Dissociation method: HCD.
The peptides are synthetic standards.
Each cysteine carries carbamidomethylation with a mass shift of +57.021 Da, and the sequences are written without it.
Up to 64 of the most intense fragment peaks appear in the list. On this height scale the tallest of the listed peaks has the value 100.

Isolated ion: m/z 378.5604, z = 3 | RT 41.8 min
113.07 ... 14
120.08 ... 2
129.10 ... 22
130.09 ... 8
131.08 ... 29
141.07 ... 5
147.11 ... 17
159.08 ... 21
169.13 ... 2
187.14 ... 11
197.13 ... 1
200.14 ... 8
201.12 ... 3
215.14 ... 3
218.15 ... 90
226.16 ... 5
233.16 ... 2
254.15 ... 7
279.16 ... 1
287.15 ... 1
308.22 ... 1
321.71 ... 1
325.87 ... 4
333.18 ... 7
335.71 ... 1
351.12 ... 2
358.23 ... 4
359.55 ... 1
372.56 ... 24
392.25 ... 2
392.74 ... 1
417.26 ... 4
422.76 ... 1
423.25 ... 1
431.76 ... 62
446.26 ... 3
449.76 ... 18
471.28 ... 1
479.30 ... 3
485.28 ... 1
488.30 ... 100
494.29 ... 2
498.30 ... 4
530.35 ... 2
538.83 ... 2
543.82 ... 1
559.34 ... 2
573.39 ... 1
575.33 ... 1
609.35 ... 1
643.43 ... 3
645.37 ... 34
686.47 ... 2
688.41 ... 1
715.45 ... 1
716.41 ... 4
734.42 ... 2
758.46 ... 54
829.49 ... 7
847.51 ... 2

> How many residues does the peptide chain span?
It contains 10 residues.

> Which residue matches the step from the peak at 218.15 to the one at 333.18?
The residue mass of aspartate (D) is 115.03, which matches the gap of 115.03.

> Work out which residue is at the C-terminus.
That is lysine (K).

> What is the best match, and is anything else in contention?
1. GTLFRLLDAK, 0.99

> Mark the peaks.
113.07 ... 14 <unknown>
120.08 ... 2 <immonium F>
129.10 ... 22 <y1-H2O>
130.09 ... 8 <y1-NH3>
131.08 ... 29 <a2>
141.07 ... 5 <b2-H2O>
147.11 ... 17 <y1>
159.08 ... 21 <b2>
169.13 ... 2 <unknown>
187.14 ... 11 <internal-TL-CO>
197.13 ... 1 <internal-TL-H2O>
200.14 ... 8 <y2-H2O>
201.12 ... 3 <y2-NH3>
215.14 ... 3 <internal-TL>
218.15 ... 90 <y2>
226.16 ... 5 <unknown>
233.16 ... 2 <unknown>
254.15 ... 7 <b3-H2O>
279.16 ... 1 <b5-H2O++>
287.15 ... 1 <unknown>
308.22 ... 1 <unknown>
321.71 ... 1 <unknown>
325.87 ... 4 <y8+++>
333.18 ... 7 <y3>
335.71 ... 1 <b6-H2O++>
351.12 ... 2 <unknown>
358.23 ... 4 <y6++>
359.55 ... 1 <y9+++>
372.56 ... 24 <p-H2O+++>
392.25 ... 2 <b7-H2O++>
392.74 ... 1 <b7-NH3++>
417.26 ... 4 <internal-LFR>
422.76 ... 1 <y7-H2O++>
423.25 ... 1 <y7-NH3++>
431.76 ... 62 <y7++>
446.26 ... 3 <y4>
449.76 ... 18 <b8-H2O++>
471.28 ... 1 <unknown>
479.30 ... 3 <y8-H2O++>
485.28 ... 1 <b9-H2O++>
488.30 ... 100 <y8++>
494.29 ... 2 <b9++>
498.30 ... 4 <internal-RLLD>
530.35 ... 2 <internal-LFRL>
538.83 ... 2 <y9++>
543.82 ... 1 <unknown>
559.34 ... 2 <y5>
573.39 ... 1 <unknown>
575.33 ... 1 <b5>
609.35 ... 1 <unknown>
643.43 ... 3 <unknown>
645.37 ... 34 <unknown>
686.47 ... 2 <unknown>
688.41 ... 1 <b6>
715.45 ... 1 <y6>
716.41 ... 4 <unknown>
734.42 ... 2 <unknown>
758.46 ... 54 <unknown>
829.49 ... 7 <unknown>
847.51 ... 2 <unknown>